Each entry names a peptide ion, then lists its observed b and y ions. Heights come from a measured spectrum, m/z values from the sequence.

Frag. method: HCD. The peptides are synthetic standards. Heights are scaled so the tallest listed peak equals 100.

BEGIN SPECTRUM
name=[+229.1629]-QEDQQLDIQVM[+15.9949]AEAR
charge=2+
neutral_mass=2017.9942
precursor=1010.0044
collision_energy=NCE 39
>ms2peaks
175.119|39 y1+
246.156|64 y2+
358.229|45 b1+
375.199|6 y3+
446.236|18 y4+
487.271|32 b2+
581.300|2 y10++
593.271|2 y5+
602.298|100 b3+
730.357|28 b4+
858.415|35 b5+
933.482|3 y8+
971.500|16 b6+
1086.526|58 b7+
1199.611|14 b8+
1327.669|8 b9+
1426.738|2 b10+
END SPECTRUM

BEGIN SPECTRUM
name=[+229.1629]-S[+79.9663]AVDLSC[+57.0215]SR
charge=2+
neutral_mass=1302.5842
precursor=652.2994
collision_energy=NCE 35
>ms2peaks
175.119|27 y1+
262.151|8 y2+
397.169|24 b1+
422.182|6 y3+
509.214|12 y4+
567.274|11 b3+
622.298|100 y5+
682.301|30 b4+
737.325|21 y6+
795.385|6 b5+
836.393|13 y7+
907.430|24 y8+
END SPECTRUM

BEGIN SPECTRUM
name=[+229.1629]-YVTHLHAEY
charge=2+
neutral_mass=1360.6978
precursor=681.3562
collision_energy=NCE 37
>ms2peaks
182.081|5 y1+
365.708|28 b4++
393.234|22 b1+
422.250|5 b5++
490.779|15 b6++
492.302|31 b2+
519.220|14 y4+
526.298|6 b7++
590.819|4 b8++
593.350|78 b3+
730.409|100 b4+
843.493|60 b5+
END SPECTRUM

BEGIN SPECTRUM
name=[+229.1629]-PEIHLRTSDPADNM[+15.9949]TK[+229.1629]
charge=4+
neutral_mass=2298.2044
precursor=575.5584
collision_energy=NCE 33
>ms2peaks
312.683|4 y3++
353.708|2 b4++
369.704|4 y4++
376.276|54 y1+
426.905|20 b9+++
456.266|6 b2+
459.256|9 b10+++
477.323|52 y2+
482.935|5 b11+++
488.301|2 b6++
511.263|1 y7++
521.277|16 b12+++
559.292|8 b13+++
569.350|4 b3+
582.340|2 b8++
608.303|5 b14+++
615.323|3 y14+++
624.359|6 y3+
639.854|100 b9++
688.380|7 b10++
706.409|1 b4+
723.899|23 b11++
738.402|1 y4+
781.412|44 b12++
838.434|22 b13++
END SPECTRUM

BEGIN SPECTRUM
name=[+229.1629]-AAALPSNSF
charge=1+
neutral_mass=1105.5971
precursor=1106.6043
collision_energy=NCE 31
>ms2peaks
301.207|9 b1+
367.161|1 y3+
372.244|22 b2+
443.282|100 b3+
551.246|17 y5+
556.366|98 b4+
664.330|5 y6+
740.450|4 b6+
854.493|5 b7+
941.525|6 b8+
END SPECTRUM

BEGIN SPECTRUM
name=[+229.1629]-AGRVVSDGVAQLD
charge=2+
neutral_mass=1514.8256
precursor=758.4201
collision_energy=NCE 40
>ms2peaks
134.045|14 y1+
247.129|11 y2+
301.207|8 b1+
358.229|2 b2+
400.253|3 b6++
457.766|100 b7++
486.277|32 b8++
514.330|6 b3+
535.811|36 b9++
571.330|35 b10++
635.359|27 b11++
712.467|4 b5+
914.526|29 b7+
971.547|18 b8+
1070.616|11 b9+
1141.653|15 b10+
1269.711|4 b11+
END SPECTRUM

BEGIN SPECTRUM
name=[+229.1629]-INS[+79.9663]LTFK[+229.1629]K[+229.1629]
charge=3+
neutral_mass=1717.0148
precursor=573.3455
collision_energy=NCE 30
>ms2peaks
343.254|16 b1+
367.270|12 y2++
376.276|12 y1+
440.805|29 y3++
457.297|7 b2+
491.328|32 y4++
547.871|100 y5++
631.370|4 y6++
671.880|9 b7++
688.391|7 y7++
END SPECTRUM

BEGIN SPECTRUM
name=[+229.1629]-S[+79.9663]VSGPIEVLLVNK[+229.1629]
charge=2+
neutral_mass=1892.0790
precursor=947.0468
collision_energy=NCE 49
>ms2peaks
376.276|95 y1+
397.169|51 b1+
490.319|100 y2+
589.387|47 y3+
640.290|18 b4+
702.471|31 y4+
815.555|17 y5+
850.427|11 b6+
914.624|7 y6+
979.470|6 b7+
END SPECTRUM

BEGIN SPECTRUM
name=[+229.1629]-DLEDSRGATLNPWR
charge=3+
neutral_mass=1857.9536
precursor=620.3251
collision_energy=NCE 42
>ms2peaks
175.119|100 y1+
343.193|2 y5++
345.197|64 b1+
361.198|7 y2+
473.246|12 b6++
501.756|3 b7++
537.275|4 b8++
572.294|18 y4+
579.312|53 y10++
587.324|41 b3+
587.799|17 b9++
644.341|8 b10++
685.378|14 y5+
701.362|38 b11++
702.351|79 b4+
757.889|6 y13++
789.383|6 b5+
857.463|6 y7+
914.484|23 y8+
END SPECTRUM

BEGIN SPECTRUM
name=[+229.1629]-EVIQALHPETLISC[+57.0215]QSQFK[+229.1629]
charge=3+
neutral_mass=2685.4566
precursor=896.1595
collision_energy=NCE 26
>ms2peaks
376.276|29 y1+
510.806|83 b7++
523.344|34 y2+
623.853|35 b9++
674.377|33 b10++
699.424|11 b4+
730.919|78 b11++
738.435|31 y4+
770.461|24 b5+
787.461|100 b12++
830.977|33 b13++
833.937|100 y12++
866.493|17 y5+
883.545|67 b6+
902.467|26 y13++
975.022|24 b15++
1020.604|43 b7+
1026.524|20 y6+
1082.567|15 b17++
1113.556|79 y7+
1226.640|19 y8+
1666.867|17 y12+
END SPECTRUM